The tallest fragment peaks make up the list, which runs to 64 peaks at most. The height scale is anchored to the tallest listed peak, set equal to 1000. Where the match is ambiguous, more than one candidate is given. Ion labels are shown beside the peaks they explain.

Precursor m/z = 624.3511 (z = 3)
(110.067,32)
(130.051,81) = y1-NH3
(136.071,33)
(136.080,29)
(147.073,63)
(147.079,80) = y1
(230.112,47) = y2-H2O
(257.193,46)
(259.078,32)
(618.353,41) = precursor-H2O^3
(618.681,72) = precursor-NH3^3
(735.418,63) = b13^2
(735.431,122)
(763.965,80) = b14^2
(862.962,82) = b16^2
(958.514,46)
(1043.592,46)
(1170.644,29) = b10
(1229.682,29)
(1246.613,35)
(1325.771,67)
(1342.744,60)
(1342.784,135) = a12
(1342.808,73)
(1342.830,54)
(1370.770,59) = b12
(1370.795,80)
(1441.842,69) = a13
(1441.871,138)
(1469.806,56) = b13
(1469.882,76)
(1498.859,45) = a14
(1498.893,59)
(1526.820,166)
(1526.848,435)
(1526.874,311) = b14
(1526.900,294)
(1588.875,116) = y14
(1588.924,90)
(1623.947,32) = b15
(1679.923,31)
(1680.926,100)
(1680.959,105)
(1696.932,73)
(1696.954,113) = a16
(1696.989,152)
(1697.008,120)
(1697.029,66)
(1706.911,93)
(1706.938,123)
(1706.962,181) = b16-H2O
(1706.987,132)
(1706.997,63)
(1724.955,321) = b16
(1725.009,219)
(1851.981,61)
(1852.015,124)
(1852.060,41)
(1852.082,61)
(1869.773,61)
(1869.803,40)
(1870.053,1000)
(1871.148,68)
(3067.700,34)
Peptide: GPKPLFRRMSSLVGPTQ
Confidence: probable
Chemical formula: C83H139N25O22S; Error: +3.6 ppm; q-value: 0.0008; From protein: B-lymphocyte antigen CD20 (MS4A1, P11836); Position in protein: 26-42; Taxon: Homo sapiens; Measured neutral mass: 1870.031 Da; Residues whose order the peaks leave open: G1-K3, P4-S10, S11-L12

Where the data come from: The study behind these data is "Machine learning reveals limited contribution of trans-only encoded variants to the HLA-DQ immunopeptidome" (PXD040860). In terms of species, the sample is from Homo sapiens. Sample conditions: run type: fraction series; strain: IHW09031; material: HLA-homozygous B lymphoblastoid cells; medium: RPMI with 15% fetal bovine serum and sodium pyruvate; extract: HLA-DQ-bound peptides (SPVL3 antibody affinity eluate); fraction: RP-HPLC fraction 21. These are peptides measured without any protease digest. Data were collected on TripleTOF 5600.